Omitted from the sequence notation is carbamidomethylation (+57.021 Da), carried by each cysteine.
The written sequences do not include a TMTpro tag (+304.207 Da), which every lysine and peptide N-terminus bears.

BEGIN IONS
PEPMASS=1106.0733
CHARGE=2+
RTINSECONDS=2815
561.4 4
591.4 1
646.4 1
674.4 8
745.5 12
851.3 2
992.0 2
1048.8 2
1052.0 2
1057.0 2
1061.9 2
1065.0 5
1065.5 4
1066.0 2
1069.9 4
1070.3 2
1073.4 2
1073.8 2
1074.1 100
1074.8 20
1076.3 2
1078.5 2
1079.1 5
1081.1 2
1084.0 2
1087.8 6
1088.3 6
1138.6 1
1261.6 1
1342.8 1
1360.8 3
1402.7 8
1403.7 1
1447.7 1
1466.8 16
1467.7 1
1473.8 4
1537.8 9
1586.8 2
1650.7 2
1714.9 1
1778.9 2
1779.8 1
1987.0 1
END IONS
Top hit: QQIAPSGSTSVSGGM(ox)AAVSR [highly likely]
Molecular formula: C84[13C]7H156N26[15N]2O33S | Monoisotopic mass: 2210.1286 Da | Share of listed intensity explained: 24% | Protein match: Uncharacterized protein (KY5_0722c, A0A291Q1W8) | Residues: 57-76 | Order taken from the database: P5-S8, T9-V11, S12-R20
Peak identities: 561.4 [b2] | 674.4 [b3] | 745.5 [b4] | 851.3 [y9] | 1073.8 [b8] | 1342.8 [b11-H2O] | 1360.8 [b11] | 1466.8 [y16] | 1467.7 [y16 13C] | 1537.8 [y17] | 1778.9 [y19]

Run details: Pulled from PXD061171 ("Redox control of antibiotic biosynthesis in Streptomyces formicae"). Species sampled: Streptomyces formicae. Conditions of this sample: material: whole-cell biomass; medium: SFM agar; time: 5 days growth. Digestion protease: trypsin. How were the spectra acquired? On Orbitrap Eclipse, using CID. Fragment m/z values are accurate only to about 0.5.